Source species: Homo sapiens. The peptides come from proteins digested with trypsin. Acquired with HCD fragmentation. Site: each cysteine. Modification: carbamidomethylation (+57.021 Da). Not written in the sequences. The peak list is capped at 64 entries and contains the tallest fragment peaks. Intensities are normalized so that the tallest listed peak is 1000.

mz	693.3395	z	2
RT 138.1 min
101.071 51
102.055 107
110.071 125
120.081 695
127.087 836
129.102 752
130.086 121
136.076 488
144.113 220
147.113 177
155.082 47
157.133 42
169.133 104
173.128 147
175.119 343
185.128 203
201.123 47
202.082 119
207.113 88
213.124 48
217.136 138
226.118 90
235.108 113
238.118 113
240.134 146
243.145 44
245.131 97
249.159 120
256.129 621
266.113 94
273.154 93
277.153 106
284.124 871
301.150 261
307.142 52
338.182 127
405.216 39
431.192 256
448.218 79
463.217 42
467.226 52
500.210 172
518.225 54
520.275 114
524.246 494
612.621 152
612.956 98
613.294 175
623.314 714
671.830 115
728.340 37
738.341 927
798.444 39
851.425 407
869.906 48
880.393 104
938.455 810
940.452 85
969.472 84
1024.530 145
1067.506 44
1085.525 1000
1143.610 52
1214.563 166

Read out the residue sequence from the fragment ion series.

With m/z 693.3395 and charge 2+, the precursor has a neutral mass of 1384.664 Da.

Series: y; read from: C-terminus; start: water plus a proton (19.018):
y1 175.119: +156.101 = R
y3 467.226: +292.107 = a gap that could be E + Y
y4 524.246: +57.020 = G
y5 623.314: +99.068 = V
y6 738.341: +115.027 = D
y7 851.425: +113.084 = L/I
y8 938.455: +87.030 = S
y9 1085.525: +147.070 = F
y10 1214.563: +129.038 = E
Going from the last y ion to the whole peptide (MH+): 171.11 = K with the terminal +43.01

Start at 1.007 (a proton) and follow the b series from the N-terminus:
b ion 301.150: +300.143 = a gap (residues unknown)
b ion 448.218: +147.068 = F

Result: (carb)-KEFSLDVG{292.107}R, incomplete where a mass is shown. I and L are not distinguished.

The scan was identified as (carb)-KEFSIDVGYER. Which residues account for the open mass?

292.107: YE, 292.106 by calculation
The whole peptide comes to 1384.662 Da, against 1384.664 measured.

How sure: very strong
Interpreted peaks: {"imm. E": 102.055, "imm. F": 120.081, "imm. Y": 136.076, "a1": 144.113, "internal-SI-CO": 173.128, "y1": 175.119, "internal-SI": 201.123, "internal-FS-CO": 207.113, "internal-FS": 235.108, "a2": 273.154, "b2-NH3": 284.124, "b2": 301.150, "b3-NH3": 431.192, "b3": 448.218, "internal-FSID": 463.217, "y3": 467.226, "b4-NH3": 518.225, "y4": 524.246, "y5": 623.314, "y6": 738.341, "y7": 851.425, "y8": 938.455, "y9-H2O": 1067.506, "y9": 1085.525, "y10": 1214.563}